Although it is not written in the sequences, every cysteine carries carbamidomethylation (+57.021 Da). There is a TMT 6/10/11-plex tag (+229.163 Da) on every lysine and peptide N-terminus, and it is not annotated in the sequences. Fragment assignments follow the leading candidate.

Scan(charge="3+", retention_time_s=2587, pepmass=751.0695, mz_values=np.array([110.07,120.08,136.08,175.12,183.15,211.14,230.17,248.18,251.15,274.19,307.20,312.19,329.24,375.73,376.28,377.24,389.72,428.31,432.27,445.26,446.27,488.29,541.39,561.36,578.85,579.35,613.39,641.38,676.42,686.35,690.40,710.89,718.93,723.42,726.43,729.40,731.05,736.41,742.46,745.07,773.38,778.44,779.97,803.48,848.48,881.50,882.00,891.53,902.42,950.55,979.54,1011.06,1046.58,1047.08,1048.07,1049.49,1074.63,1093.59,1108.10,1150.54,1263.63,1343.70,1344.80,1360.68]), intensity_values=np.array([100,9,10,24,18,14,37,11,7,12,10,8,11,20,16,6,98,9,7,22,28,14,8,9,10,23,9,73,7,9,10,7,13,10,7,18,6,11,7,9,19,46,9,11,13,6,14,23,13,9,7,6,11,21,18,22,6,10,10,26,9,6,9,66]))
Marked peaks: 110.07 = imm. H | 389.72 = b5++ | 641.38 = b4+ | 1360.68 = y12+ | 778.44 = b5+ | 230.17 = tag ion | 446.27 = b6++ | 1150.54 = y10+ | 175.12 = y1+ | 891.53 = b6+ | 445.26 = b2+ | 1049.49 = y9+ | 773.38 = y7+ | 183.15 = internal LP-CO | 211.14 = internal LP | 902.42 = y8+ | 274.19 = y2+ | 120.08 = imm. F | 686.35 = y6+ | 1263.63 = y11+ | 745.07 = prec-H2O+++ | 613.39 = a4+ | 312.19 = internal PLT | 251.15 = internal HL
Candidate: SQPVHLPLTFESGPEEVR (prob. 99%)
Modifications: only the fixed ones
Calculated mass: 2250.1847 Da
Explained intensity: 62%
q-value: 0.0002
Neutral mass: 2250.187 Da
Looks chimeric with: GM[Oxidation]TPAEAEMHFLENAK/3 at m/z 750.72, with 376.28 = y1+ | 561.36 = y3+ | 690.40 = y4+ | 803.48 = y5+ | 950.55 = y6+

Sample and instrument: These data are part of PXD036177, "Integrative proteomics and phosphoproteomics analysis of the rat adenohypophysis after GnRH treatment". Biological source: Rattus norvegicus. The sample: material: adenohypophysis; multiplexed conditions: negative control and GnRH (gonadorelin) treated. Digestion enzyme: trypsin. Acquired on Q Exactive HF with HCD.